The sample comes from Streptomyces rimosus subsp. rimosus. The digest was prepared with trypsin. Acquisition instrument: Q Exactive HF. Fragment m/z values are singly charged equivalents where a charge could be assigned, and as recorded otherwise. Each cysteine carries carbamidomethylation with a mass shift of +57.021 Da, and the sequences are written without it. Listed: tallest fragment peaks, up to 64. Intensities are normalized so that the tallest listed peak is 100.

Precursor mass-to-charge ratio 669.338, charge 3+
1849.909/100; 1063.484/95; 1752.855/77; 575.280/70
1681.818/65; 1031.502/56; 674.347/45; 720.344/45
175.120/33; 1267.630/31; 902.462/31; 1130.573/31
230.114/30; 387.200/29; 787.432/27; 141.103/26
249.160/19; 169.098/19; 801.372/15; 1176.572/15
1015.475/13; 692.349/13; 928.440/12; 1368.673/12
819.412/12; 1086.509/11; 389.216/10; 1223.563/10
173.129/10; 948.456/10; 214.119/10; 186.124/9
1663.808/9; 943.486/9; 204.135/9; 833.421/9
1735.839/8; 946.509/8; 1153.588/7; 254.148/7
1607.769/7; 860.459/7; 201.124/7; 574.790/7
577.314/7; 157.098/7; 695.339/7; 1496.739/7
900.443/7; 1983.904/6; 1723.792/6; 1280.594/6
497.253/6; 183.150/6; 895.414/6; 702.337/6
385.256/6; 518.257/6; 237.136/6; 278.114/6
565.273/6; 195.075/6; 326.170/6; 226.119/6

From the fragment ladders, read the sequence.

The precursor sits at m/z 669.338 with charge 3+, so the neutral mass is 2004.992 Da.

y series, read from the C-terminus, starting from water plus a proton (19.018):
y1 175.120: +156.102 = R
y3 389.216: +214.096 = a gap that could be D + V
y4 518.257: +129.041 = E
y5 575.280: +57.023 = G
y6 674.347: +99.067 = V
y7 787.432: +113.085 = L/I
y8 902.462: +115.030 = D
y9 1031.502: +129.040 = E
y10 1130.573: +99.071 = V
y11 1267.630: +137.057 = H
y12 1368.673: +101.043 = T
y13 1496.739: +128.066 = Q
y15 1681.818: +185.079 = a gap that could be A + N, or G + Q
y16 1752.855: +71.037 = A
y17 1849.909: +97.054 = P
From the final y ion to the whole peptide (MH+): 156.09 = a gap that could be R, or G + V

b ladder (N-terminus first), start = proton (1.007):
b ion 157.098: +156.091 = a gap that could be R, or G + V
b ion 254.148: +97.050 = P

That gives [gap 156.091]PA[gap 185.079]QTHVEDLVGE[gap 214.096]R; these steps do not settle the rest. Leu and Ile weigh the same, so both are written L.

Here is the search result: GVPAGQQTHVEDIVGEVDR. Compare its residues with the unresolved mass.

GV weighs 156.090, for the gap of 156.091.
GQ weighs 185.080, for the gap of 185.079.
VD weighs 214.095, for the gap of 214.096.
Whole peptide: calculated 2004.986 Da, measured 2004.992.

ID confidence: 0.99
Labelled peaks:
m/z 175.120: y1
m/z 389.216: y3
m/z 518.257: y4
m/z 575.280: y5
m/z 674.347: y6
m/z 787.432: y7
m/z 902.462: y8
m/z 1031.502: y9
m/z 1130.573: y10
m/z 1267.630: y11
m/z 1368.673: y12
m/z 1496.739: y13
m/z 1681.818: y15
m/z 1752.855: y16
m/z 1849.909: y17
m/z 157.098: b2
m/z 254.148: b3
m/z 1607.769: y14-NH3
m/z 1663.808: y15-H2O
m/z 1735.839: y16-NH3
m/z 141.103: int(PA-CO)
m/z 169.098: int(PA)
m/z 226.119: int(PAG)
m/z 230.114: int(QT)
m/z 237.136: int(HV)